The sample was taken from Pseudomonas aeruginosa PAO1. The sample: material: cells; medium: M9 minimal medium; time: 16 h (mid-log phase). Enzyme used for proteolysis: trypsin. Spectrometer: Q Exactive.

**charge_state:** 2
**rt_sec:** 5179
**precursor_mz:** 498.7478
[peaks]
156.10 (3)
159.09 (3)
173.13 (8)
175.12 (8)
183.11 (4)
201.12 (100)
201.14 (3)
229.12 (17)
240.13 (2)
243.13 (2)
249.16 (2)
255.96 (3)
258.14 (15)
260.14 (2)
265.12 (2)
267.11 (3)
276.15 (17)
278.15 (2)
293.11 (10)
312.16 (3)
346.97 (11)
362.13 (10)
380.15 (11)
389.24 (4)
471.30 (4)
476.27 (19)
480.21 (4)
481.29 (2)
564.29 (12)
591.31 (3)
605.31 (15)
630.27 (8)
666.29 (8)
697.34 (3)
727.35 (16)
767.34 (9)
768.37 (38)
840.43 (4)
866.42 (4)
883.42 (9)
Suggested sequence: DLYESIEK (confident)
Modified residues: none; Elemental formula: C44H69N9O17; Monoisotopic mass: 995.4811 Da; Explained intensity: 64%; Bond coverage: 5 of 7; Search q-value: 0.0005; Source protein: Catalase A (katA, O52762); Position in protein: 244-251; Species: Pseudomonas aeruginosa; Order taken from the database: D1-L2, E7-K8
Ions assigned:
201.12,a2
229.12,b2
243.13,int. IE
258.14,y2-H2O
265.12,int. YE-CO
276.15,y2
293.11,int. YE
362.13,int. YES-H2O
380.15,int. YES
389.24,y3
476.27,y4
605.31,y5
768.37,y6